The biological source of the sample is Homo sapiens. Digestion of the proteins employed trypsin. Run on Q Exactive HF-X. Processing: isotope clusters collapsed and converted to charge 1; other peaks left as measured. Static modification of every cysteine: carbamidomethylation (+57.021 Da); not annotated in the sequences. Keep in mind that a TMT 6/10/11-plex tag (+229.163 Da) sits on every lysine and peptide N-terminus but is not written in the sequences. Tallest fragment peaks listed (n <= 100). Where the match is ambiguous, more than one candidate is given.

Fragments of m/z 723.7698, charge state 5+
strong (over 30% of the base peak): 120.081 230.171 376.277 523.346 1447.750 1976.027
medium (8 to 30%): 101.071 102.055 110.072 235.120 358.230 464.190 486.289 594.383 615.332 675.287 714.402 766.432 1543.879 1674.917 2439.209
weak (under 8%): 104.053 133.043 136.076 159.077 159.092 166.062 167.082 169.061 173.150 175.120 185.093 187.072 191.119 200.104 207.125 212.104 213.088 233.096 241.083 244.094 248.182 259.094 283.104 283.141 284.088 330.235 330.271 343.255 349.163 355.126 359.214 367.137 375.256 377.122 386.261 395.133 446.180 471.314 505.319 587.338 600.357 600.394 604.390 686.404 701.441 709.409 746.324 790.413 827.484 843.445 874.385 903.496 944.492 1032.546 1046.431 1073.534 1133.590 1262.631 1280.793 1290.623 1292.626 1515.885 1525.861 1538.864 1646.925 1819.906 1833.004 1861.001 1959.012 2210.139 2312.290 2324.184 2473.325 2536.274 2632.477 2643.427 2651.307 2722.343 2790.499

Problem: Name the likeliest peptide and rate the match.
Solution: QQEVETELKMWDPHNDPNAQGDAFK
P(correct): 0.99

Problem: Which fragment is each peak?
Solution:
376.277 y1
523.346 y2
594.383 y3
709.409 y4
766.432 y5
358.230 b1
486.289 b2
615.332 b3
714.402 b4
843.445 b5
944.492 b6
1073.534 b7
1543.879 b9
1674.917 b10
1861.001 b11
1976.027 b12
2210.139 b14
2324.184 b15
2439.209 b16
2536.274 b17
1525.861 b9-H2O
1959.012 b12-NH3
330.235 a1
587.338 a3
686.404 a4
1515.885 a9
1646.925 a10
1833.004 a11
159.077 int. DA-CO
185.093 int. DP-CO
187.072 int. DA
200.104 int. AQ
207.125 int. PH-CO
212.104 int. PN
213.088 int. DP
235.120 int. PH
244.094 int. GDA
283.141 int. PNA
349.163 int. PHN
367.137 int. HND
464.190 int. DPHN
600.394 int. ELK
675.287 int. PHNDPN
701.441 int. TELK
790.413 int. KMWD
101.071 immonium Q
102.055 immonium E
104.053 immonium M
110.072 immonium H
120.081 immonium F
159.092 immonium W
230.171 tag ion

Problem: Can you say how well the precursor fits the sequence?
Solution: From the calculated m/z, 723.7689, an error of +1.3 ppm follows.

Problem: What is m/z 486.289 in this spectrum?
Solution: Assignment for m/z 486.289: b2, i.e. the first 2 residues (QQ), charge 1+.

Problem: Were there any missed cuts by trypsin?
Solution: 1 left uncut: after K9.